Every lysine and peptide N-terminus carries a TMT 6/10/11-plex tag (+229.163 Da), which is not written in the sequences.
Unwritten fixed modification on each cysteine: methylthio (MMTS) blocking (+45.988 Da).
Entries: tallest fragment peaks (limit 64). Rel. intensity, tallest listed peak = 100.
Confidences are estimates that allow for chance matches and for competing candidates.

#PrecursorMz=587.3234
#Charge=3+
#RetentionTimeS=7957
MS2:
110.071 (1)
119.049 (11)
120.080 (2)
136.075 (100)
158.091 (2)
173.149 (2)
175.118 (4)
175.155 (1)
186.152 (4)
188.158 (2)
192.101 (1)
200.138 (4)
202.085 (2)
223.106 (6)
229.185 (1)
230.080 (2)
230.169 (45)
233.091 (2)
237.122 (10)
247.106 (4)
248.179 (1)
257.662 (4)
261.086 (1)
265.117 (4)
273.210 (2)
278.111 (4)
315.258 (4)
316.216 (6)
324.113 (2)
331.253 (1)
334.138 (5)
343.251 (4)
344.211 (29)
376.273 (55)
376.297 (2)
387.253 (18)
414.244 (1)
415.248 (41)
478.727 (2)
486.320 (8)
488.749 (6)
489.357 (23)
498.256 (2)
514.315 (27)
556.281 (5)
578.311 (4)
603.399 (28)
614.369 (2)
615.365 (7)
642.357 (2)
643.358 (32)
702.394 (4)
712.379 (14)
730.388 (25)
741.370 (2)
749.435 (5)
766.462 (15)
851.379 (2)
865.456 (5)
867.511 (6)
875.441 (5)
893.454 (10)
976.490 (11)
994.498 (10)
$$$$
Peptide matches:
1. NAVESYTYNIK (99%)
Mods: only the fixed ones; Share of listed intensity explained: 84%; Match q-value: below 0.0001; Order taken from the database: none
Identified fragments: 136.08 is immonium Y | 230.17 is intact tag | 237.12 is internal YT-CO | 247.11 is internal YT-H2O | 265.12 is internal YT | 278.11 is internal YN | 316.22 is a(1) | 344.21 is b(1) | 376.27 is y(1) | 387.25 is a(2) | 415.25 is b(2) | 486.32 is a(3) | 489.36 is y(2) | 514.32 is b(3) | 603.40 is y(3) | 615.37 is a(4) | 643.36 is b(4) | 702.39 is a(5) | 712.38 is b(5)-H2O | 730.39 is b(5) | 749.44 is y(4)-NH3 | 766.46 is y(4) | 865.46 is a(6) | 867.51 is y(5) | 875.44 is b(6)-H2O | 893.45 is b(6) | 976.49 is b(7)-H2O | 994.50 is b(7)

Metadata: The study's record names Mus musculus and Rattus norvegicus. Digest: trypsin. Note that the instrument was Q Exactive HF.